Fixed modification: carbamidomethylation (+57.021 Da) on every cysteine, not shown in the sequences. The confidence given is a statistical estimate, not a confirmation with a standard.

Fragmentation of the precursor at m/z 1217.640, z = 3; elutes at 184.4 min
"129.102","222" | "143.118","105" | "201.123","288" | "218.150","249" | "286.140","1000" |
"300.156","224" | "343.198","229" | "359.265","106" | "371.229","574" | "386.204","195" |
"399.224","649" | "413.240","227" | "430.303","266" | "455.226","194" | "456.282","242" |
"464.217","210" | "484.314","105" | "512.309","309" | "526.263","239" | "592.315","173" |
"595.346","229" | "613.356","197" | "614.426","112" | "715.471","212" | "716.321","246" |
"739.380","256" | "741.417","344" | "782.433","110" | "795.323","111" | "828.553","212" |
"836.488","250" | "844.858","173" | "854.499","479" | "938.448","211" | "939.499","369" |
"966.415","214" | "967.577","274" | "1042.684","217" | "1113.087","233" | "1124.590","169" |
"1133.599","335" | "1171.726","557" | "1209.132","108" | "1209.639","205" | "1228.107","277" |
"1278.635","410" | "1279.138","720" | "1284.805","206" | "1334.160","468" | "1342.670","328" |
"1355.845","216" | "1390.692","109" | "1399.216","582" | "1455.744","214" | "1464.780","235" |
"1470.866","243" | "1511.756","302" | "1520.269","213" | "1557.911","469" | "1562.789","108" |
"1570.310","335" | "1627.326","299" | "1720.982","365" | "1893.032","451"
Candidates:
1. VADILTQLLQTDDSAEFNLVNNALLSIFKMDAK 0.99
Formula: C162H264N40O53S
Theoretical neutral mass: 3649.8913 Da
Matched intensity: 62%
Backbone bonds with an ion: 17 of 32
From protein: Apoptosis inhibitor 5 (API5, Q9BZZ5)
Precursor neutral mass: 3649.898 Da
Residues whose order the peaks leave open: V1-D3, S14-L19, N21-L25, S26-I27, M30-D31, A32-K33
Ion assignments:
| m/z | ion |
|---|---|
| 129.102 | y1-18 |
| 143.118 | a2 |
| 201.123 | y2-17 |
| 218.150 | y2 |
| 286.140 | b3 |
| 300.156 | int ADI |
| 343.198 | int LTQ |
| 371.229 | a4 |
| 399.224 | b4 |
| 413.240 | int ADIL |
| 456.282 | int ILTQ |
| 464.217 | y4 |
| 484.314 | a5 |
| 512.309 | b5 |
| 592.315 | y5 |
| 595.346 | b6-18 |
| 613.356 | b6 |
| 739.380 | y6 |
| 741.417 | b7 |
| 782.433 | y14^2 |
| 836.488 | b8-18 |
| 854.499 | b8 |
| 939.499 | y8 |
| 967.577 | b9 |
| 1113.087 | y20^2 |
| 1228.107 | y22^2 |
| 1278.635 | y23^2 |
| 1279.138 | y23^2 isotope |
| 1334.160 | y24-17^2 |
| 1342.670 | y24^2 |
| 1390.692 | y25-17^2 |
| 1399.216 | y25^2 |
| 1455.744 | y26^2 |
| 1464.780 | y13 |
| 1570.310 | y28^2 |

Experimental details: Organism(s): Homo sapiens. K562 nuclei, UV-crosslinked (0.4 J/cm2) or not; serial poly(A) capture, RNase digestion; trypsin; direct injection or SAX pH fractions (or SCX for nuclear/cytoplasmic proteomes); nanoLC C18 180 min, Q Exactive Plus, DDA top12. Proteins were proteolysed with trypsin. The method of fragmentation was HCD.